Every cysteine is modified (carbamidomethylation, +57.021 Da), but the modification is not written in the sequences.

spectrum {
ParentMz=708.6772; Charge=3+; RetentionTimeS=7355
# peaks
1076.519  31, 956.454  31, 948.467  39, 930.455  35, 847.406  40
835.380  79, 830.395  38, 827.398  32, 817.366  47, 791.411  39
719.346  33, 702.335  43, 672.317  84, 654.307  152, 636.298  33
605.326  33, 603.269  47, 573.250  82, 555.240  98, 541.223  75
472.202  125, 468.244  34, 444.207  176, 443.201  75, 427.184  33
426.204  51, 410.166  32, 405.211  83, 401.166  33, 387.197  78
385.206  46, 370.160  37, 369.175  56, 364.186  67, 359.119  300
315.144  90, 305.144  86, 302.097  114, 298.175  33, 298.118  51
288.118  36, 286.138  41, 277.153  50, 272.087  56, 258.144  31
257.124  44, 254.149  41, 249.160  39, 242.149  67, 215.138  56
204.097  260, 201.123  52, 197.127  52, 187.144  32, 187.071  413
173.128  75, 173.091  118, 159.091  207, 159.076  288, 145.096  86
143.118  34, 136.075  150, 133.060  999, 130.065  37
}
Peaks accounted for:
133.060 y1
136.075 imm(Y)
145.096 int(TA-CO)
159.076 a2
159.091 imm(W)
173.091 int(TA)
173.128 int(TV-CO)
187.071 b2
187.144 int(IT-CO)
197.127 int(IT-H2O)
201.123 int(TV)
204.097 y2
215.138 int(IT)
242.149 int(LQ)
249.160 int(YL-CO)
257.124 int(QQ)
277.153 int(YL)
286.138 int(DGI)
288.118 y3-NH3
302.097 b3
305.144 y3
315.144 int(QW)
359.119 b4
364.186 int(TVY)
405.211 int(YLQ)
443.201 int(QWQ)
444.207 a5
472.202 b5
555.240 b6-H2O
573.250 b6
654.307 b7-H2O
672.317 b7
817.366 b8-H2O
835.380 b8
930.455 b9-H2O
948.467 b9
1076.519 b10
Proposed sequence: DADGITVYLQWQQSTLTAN 99%
Mods: none
Elemental formula: C93H142N24O33
Precursor mass error: -3.5 ppm
Cleavages seen: 12 of 18
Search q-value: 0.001
Source protein: Uncharacterized protein (NVIE_016740, A0A060HS03)
Neutral mass: 2123.010 Da
Termini: one end was not made by the enzyme
Order taken from the database: D1-A2, W11-L16

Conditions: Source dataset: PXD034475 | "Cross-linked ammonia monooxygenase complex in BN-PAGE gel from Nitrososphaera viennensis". Organism of origin: Nitrososphaera viennensis EN76. Experimental condition: strain: EN76; material: membrane protein complex (ammonia monooxygenase band); treatment: DSSO cross-linking; medium: freshwater medium with ammonium chloride and pyruvate, continuous culture; extract: DDM membrane extract, BN-PAGE band 7. Cleaved with trypsin. The measurements used Q Exactive HF as the mass spectrometer and HCD for fragmentation.